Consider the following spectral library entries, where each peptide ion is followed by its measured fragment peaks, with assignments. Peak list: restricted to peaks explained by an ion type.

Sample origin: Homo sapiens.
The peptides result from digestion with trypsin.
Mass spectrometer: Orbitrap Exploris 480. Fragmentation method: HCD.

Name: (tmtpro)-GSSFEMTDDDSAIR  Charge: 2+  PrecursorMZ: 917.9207
446.27 Th / 999 (y4+)
175.12 Th / 735 (y1+)
561.30 Th / 473 (y5+)
676.33 Th / 398 (y6+)
812.41 Th / 205 (b5+)
305.21 Th / 191 (cleaved tag)
271.18 Th / 125 (y2-NH3+)
120.08 Th / 119 (imm. F)
1023.44 Th / 106 (y9+)
359.24 Th / 105 (y3+)
158.09 Th / 97 (y1-NH3+)
536.30 Th / 94 (b3+)
428.26 Th / 76 (y4-H2O+)
362.24 Th / 72 (b1+)
683.37 Th / 60 (b4+)
892.40 Th / 59 (y8+)
791.35 Th / 58 (y7+)
ID confidence: 99%

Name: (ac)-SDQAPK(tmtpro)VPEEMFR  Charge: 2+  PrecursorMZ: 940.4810
175.12 Th / 999 (y1+)
1436.79 Th / 687 (y9+)
808.37 Th / 627 (y6+)
718.90 Th / 568 (y9++)
582.27 Th / 563 (y4+)
305.21 Th / 511 (cleaved tag)
373.14 Th / 313 (b3+)
907.43 Th / 312 (y7+)
356.15 Th / 310 (internal-PEE)
227.07 Th / 307 (b2-H2O+)
ID confidence: 99%